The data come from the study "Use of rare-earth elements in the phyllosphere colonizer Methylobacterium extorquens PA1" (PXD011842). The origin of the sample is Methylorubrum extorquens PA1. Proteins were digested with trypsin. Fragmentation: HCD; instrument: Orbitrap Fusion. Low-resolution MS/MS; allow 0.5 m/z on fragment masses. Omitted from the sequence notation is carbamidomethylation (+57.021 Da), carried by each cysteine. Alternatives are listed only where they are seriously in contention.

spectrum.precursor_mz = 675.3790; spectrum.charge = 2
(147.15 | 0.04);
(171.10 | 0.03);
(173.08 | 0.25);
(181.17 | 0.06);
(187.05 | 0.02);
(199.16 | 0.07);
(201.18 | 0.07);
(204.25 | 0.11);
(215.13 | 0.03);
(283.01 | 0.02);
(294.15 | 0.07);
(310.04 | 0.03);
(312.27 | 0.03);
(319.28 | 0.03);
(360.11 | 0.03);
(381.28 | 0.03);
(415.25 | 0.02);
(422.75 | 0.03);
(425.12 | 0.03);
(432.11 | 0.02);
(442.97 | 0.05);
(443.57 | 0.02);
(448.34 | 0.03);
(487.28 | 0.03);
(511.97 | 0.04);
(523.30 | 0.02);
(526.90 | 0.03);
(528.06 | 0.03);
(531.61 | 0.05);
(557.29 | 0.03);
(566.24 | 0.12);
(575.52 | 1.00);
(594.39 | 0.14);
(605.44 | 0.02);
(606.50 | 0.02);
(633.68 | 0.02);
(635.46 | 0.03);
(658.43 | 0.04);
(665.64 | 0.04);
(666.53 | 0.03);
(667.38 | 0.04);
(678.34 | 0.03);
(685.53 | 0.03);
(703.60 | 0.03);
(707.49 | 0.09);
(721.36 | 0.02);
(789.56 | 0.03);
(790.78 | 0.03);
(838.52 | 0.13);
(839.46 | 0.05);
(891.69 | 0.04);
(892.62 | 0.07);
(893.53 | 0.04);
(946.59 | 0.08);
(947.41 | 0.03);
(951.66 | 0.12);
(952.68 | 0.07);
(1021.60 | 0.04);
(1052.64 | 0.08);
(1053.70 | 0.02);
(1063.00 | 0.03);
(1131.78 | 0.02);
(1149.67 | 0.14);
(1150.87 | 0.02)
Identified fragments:
147.15: y1+ +K
204.25: y2+ +G
319.28: y3+ +D
594.39: y5+ +FK
707.49: y6+ +I
838.52: y7+ +M
951.66: y8+ +L
1052.64: y9+ +T
526.90: y9++
1149.67: y10+ +P
575.52: y10++
201.18: b2+ +SI
1131.78: y10-H2O+
566.24: y10-H2O++
381.28: b4-H2O+
173.08: a2+
839.46: y7+ M+1
952.68: y8+ M+1
1053.70: y9+ M+1
1150.87: y10+ M+1
ID: SIPTLMIFKDGK
Reliability: near certain
Monoisotopic mass: 1348.7425 Da
Precursor mass error: +0.7 ppm
Share of listed intensity explained: 63%
Cleavages seen: 9 of 11
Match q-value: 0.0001
Protein: Thioredoxin (trxA, A0A1S1P312)
Protein positions: 73-84
Precursor neutral mass: 1348.743 Da
Residues whose order the peaks leave open: S1-I2, F8-K9